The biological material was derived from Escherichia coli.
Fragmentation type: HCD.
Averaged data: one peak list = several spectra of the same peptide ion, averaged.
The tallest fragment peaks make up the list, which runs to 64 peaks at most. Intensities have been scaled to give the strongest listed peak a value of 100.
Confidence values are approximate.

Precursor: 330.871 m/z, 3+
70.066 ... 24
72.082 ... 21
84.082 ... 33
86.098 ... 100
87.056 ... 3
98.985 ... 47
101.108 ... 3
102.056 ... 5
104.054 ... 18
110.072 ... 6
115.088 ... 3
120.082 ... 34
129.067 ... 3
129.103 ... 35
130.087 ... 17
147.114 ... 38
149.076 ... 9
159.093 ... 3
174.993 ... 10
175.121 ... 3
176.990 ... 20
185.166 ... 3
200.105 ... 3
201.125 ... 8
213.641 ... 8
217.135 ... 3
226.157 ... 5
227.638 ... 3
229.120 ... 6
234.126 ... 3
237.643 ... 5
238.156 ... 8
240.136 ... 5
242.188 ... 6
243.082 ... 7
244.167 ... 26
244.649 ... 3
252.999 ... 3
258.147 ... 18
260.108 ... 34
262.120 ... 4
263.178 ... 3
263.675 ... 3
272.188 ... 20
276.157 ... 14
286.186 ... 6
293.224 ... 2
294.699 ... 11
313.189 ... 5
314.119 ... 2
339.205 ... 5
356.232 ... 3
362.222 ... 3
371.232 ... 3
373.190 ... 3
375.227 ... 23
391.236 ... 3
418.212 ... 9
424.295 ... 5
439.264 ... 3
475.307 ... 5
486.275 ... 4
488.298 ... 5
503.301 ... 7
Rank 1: LKNFLVEK
Match probability: 99%
Also possible: none in contention
Modified residues: none | Formula: C47H79N11O12 | Backbone bonds with an ion: 7 of 7 | From protein: Fumarate hydratase class I, anaerobic (fumB, P14407) | Residues: 208-215 | Taxon: Escherichia coli | Order not fixed by the main ion series: none
Peak annotations:
  72.082 V immonium
  84.082 K-NH3 immonium
  86.098 L/I immonium
  87.056 N immonium
  101.108 K immonium
  102.056 E immonium
  120.082 F immonium
  129.103 y1-H2O
  130.087 y1-NH3
  147.114 y1
  201.125 internal VE-CO
  229.120 internal VE
  234.126 internal NF-CO
  242.188 b2
  258.147 y2-H2O
  262.120 internal NF
  276.157 y2
  339.205 b3-NH3
  356.232 b3
  375.227 y3
  439.264 y7++
  475.307 a4
  486.275 b4-NH3
  503.301 b4